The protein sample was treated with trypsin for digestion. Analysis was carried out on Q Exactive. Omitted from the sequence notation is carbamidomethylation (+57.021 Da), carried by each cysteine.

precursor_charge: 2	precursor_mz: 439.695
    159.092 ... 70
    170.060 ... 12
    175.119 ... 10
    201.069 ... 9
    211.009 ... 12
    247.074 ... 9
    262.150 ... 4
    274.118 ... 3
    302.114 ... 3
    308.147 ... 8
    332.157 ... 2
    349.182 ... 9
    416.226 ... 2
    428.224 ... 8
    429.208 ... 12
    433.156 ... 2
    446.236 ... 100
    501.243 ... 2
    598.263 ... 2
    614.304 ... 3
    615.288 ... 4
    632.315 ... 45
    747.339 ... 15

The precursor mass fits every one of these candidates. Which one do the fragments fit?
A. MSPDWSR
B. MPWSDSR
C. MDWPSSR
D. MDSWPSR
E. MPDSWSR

Option C: MDWPSSR. Matching the b and y ions to the spectrum gives 3 for A, 3 for B, 8 for C, 5 for D and 3 for E.

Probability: 99%
Fragment matches: y1 = 175.119; y2 = 262.150; y3 = 349.182; y4 = 446.236; y5 = 632.315; y6 = 747.339; b2 = 247.074; b3 = 433.156; y3-NH3 = 332.157; y4-H2O = 428.224; y4-NH3 = 429.208; y5-H2O = 614.304; y5-NH3 = 615.288; y5-NH3++ = 308.147; int(DW-CO) = 274.118; int(DW) = 302.114; immonium W = 159.092